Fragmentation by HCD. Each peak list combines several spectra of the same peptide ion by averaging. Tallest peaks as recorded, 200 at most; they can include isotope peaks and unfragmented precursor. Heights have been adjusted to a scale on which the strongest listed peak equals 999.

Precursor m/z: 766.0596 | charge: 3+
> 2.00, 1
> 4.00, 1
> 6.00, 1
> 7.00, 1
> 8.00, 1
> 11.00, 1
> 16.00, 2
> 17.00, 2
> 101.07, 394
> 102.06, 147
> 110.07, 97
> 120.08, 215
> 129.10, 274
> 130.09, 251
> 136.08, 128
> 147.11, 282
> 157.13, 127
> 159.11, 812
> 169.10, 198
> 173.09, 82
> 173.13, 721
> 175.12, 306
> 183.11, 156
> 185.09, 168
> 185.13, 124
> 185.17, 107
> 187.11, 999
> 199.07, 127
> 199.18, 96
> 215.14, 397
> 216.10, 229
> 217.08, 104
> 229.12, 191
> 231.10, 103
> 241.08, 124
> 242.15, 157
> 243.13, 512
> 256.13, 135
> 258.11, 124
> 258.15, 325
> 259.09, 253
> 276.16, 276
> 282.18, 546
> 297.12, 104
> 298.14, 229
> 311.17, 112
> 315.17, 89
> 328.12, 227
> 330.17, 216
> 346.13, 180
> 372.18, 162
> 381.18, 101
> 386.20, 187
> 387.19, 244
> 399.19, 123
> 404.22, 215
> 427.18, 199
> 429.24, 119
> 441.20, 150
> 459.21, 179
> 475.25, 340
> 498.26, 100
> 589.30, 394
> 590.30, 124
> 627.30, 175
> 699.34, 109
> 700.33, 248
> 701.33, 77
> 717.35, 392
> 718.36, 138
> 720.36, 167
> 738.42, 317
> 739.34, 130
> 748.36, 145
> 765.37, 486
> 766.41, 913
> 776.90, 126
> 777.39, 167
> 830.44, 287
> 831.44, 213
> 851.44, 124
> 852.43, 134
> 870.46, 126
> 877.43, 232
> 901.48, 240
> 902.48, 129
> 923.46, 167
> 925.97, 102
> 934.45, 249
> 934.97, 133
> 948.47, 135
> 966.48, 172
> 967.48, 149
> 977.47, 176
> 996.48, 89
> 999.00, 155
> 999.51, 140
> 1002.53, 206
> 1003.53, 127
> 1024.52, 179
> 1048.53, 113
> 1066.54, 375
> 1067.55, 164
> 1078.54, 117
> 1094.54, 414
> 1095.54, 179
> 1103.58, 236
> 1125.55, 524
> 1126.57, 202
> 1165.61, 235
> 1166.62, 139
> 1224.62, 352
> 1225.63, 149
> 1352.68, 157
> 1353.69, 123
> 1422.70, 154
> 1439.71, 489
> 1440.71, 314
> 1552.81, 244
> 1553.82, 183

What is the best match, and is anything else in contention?
1. VSLEESVLSQVTTAIQNAQEK plus a sodium ion in place of a proton (+21.982 Da), site not determined, probability 99%

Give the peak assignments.
  147.11 y1
  276.16 y2
  404.22 y3
  475.25 y4
  589.30 y5
  717.35 y6
  830.44 y7
  901.48 y8
  1002.53 y9
  1103.58 y10
  999.00 y18++
  187.11 b2
  429.24 b4
  966.48 b9
  1094.54 b10
  129.10 y1-H2O
  130.09 y1-NH3
  258.15 y2-H2O
  386.20 y3-H2O
  387.19 y3-NH3
  699.34 y6-H2O
  700.33 y6-NH3
  925.97 y17-NH3++
  169.10 b2-H2O
  282.18 b3-H2O
  748.36 b7-H2O
  948.47 b9-H2O
  159.11 a2
  1066.54 a10
  315.17 SQV internal
  330.17 SLE internal
  101.07 imm(Q)
  102.06 imm(E)
  590.30 y5 13C
  701.33 y6-NH3 13C
  718.36 y6 13C
  831.44 y7 13C
  902.48 y8 13C
  967.48 b9 13C
  999.51 y18++ 13C
  1003.53 y9 13C
  1067.55 a10 13C
  1095.54 b10 13C

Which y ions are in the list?
y1, y2, y3, y4, y5, y6, y7, y8, y9, y10 and y18.

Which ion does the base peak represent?
The peak at m/z 187.11 is assigned to b2, which represents the first 2 residues (VS), charge 1+.

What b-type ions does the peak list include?
b2, b4, b9 and b10.

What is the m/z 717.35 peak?
The annotation at m/z 717.35 is y6, which stands for the last 6 residues (QNAQEK), charge 1+.